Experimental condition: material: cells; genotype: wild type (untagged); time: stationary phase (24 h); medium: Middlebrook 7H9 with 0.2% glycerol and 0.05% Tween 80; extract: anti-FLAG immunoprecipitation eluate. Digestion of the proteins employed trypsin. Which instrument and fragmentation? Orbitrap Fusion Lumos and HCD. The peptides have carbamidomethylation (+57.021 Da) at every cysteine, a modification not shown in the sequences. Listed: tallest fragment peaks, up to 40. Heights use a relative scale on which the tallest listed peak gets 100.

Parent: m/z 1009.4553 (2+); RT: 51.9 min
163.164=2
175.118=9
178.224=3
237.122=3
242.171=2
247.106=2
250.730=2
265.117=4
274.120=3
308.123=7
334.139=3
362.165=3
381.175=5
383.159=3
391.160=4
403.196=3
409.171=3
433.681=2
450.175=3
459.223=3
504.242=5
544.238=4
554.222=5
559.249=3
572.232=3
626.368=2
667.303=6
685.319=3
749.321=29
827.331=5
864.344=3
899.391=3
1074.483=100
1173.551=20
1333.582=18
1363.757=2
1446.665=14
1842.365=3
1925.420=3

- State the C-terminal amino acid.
  R, that is, arginine.

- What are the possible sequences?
  YTSGYLCVPLDGEICDR
Certainty: confident, 99%

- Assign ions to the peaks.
  175.118 = y1+ | 450.175 = y3+ | 749.321 = y6+ | 864.344 = y7+ | 1074.483 = y9+ | 1173.551 = y10+ | 1333.582 = y11+ | 1446.665 = y12+ | 265.117 = b2+ | 409.171 = b4+ | 572.232 = b5+ | 685.319 = b6+ | 247.106 = b2-H2O+ | 334.139 = b3-H2O+ | 391.160 = b4-H2O+ | 554.222 = b5-H2O+ | 827.331 = b7-H2O+ | 237.122 = a2+ | 381.175 = a4+ | 544.238 = a5+ | 274.120 = int(LC) | 308.123 = int(SGY)

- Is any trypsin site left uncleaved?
  Zero missed sites.

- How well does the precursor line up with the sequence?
  Compared with the calculated m/z (1009.4533), the error amounts to +1.9 ppm.

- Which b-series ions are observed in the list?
  b2, b4, b5 and b6.